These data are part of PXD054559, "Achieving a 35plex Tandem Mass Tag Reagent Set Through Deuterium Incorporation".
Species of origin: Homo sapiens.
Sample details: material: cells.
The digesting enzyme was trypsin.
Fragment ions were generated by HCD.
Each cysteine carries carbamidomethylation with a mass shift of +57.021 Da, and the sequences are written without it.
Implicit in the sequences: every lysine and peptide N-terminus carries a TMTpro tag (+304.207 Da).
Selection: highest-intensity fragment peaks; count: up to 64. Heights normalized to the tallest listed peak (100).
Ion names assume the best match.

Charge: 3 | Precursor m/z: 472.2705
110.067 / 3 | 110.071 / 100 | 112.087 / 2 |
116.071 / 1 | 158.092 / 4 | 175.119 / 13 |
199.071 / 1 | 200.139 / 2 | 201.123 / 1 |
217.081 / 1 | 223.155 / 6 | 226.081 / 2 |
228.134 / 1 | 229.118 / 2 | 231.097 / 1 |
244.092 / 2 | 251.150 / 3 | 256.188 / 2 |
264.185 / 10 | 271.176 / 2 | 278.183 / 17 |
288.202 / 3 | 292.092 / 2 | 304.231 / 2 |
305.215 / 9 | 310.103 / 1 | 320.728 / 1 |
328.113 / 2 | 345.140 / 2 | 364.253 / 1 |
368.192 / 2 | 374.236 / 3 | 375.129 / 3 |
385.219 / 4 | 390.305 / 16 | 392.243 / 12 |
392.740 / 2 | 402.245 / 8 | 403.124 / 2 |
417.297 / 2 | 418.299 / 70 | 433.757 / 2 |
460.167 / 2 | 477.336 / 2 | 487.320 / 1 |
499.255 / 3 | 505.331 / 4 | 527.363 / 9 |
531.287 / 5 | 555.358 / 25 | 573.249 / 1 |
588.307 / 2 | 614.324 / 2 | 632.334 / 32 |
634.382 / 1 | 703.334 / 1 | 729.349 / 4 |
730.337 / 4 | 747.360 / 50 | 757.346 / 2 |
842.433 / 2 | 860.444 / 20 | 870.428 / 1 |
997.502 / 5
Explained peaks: 175.119 -> y1 +R, 288.202 -> y2 +L, 402.245 -> y3 +N, 531.287 -> y4 +E, 632.334 -> y5 +T, 747.360 -> y6 +D, 860.444 -> y7 +I, 997.502 -> y8 +H, 499.255 -> y8 2+, 418.299 -> b1 +L, 555.358 -> b2 +H, 278.183 -> b2 2+, 158.092 -> y1-NH3, 271.176 -> y2-NH3, 385.219 -> y3-NH3, 614.324 -> y5-H2O, 729.349 -> y6-H2O, 730.337 -> y6-NH3, 842.433 -> y7-H2O, 433.757 -> b5-H2O 2+, 390.305 -> a1, 527.363 -> a2, 199.071 -> internal DT-H2O, 200.139 -> internal NL-CO, 201.123 -> internal ID-CO, 217.081 -> internal DT, 223.155 -> internal HI-CO, 226.081 -> internal EN-H2O, 228.134 -> internal NL, 229.118 -> internal ID, 231.097 -> internal TE, 244.092 -> internal EN, 251.150 -> internal HI, 345.140 -> internal TEN, 460.167 -> internal DTEN, 110.071 -> immonium H, 112.087 -> immonium R-NH3, 305.215 -> whole tag
Possible sequences:
- LHIDTENLR (0.99)
Precursor mass error: -0.3 ppm | Intensity explained: 87% | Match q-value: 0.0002 | Protein's organism: Homo sapiens | Measured neutral mass: 1413.790 Da